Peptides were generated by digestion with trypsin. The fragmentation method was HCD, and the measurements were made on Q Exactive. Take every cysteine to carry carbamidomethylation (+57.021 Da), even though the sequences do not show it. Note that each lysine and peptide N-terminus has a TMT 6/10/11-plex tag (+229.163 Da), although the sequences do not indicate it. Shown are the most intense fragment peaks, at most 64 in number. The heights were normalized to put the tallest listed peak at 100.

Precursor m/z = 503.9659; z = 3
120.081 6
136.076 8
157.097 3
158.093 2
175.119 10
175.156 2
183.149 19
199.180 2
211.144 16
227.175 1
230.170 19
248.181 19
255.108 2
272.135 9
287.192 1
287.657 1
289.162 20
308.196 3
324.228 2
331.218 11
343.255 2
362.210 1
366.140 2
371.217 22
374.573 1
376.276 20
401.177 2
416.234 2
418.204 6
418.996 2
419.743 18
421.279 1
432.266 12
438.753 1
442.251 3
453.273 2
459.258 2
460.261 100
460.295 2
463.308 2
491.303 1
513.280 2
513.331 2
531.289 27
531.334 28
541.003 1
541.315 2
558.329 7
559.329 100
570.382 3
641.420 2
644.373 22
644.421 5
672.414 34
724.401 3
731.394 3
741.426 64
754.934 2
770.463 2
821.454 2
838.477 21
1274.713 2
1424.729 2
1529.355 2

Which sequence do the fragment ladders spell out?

The precursor sits at m/z 503.9659 with charge 3+, so the neutral mass is 1508.876 Da.

Reading from the C-terminal end, the y series starts at water plus a proton (19.018):
y1 175.119: +156.101 = R
y2 289.162: +114.043 = N
y3 418.204: +129.042 = E
y4 531.289: +113.085 = L/I
y5 644.373: +113.084 = L/I
y6 741.426: +97.053 = P
y7 838.477: +97.051 = P
Remainder from the last y ion to MH+: 671.41 = unidentified residues

From the N-terminus, the b series, with one proton (1.007) as its origin:
b1 331.218: +330.211 = T with the terminal +229.16
b2 460.261: +129.043 = E
b3 559.329: +99.068 = V
b4 672.414: +113.085 = L/I

Matched peptide: TEVIPPLIENR. Calculated mass: 1508.877 Da. Telling L from I takes more than these masses.

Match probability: 0.99
Fragment assignments: 175.119 -> y1 | 289.162 -> y2 | 418.204 -> y3 | 531.289 -> y4 | 644.373 -> y5 | 741.426 -> y6 | 371.217 -> y6++ | 838.477 -> y7 | 419.743 -> y7++ | 331.218 -> b1 | 460.261 -> b2 | 559.329 -> b3 | 672.414 -> b4 | 158.093 -> y1-NH3 | 272.135 -> y2-NH3 | 401.177 -> y3-NH3 | 513.280 -> y4-H2O | 724.401 -> y6-NH3 | 362.210 -> y6-H2O++ | 821.454 -> y7-NH3 | 442.251 -> b2-H2O | 541.315 -> b3-H2O | 432.266 -> a2 | 531.334 -> a3 | 644.421 -> a4 | 183.149 -> int(IP-CO) | 199.180 -> int(LI-CO) | 211.144 -> int(IP) | 227.175 -> int(LI) | 308.196 -> int(IPP) | 324.228 -> int(PLI) | 421.279 -> int(IPPL) | 453.273 -> int(PLIE) | 230.170 -> cleaved tag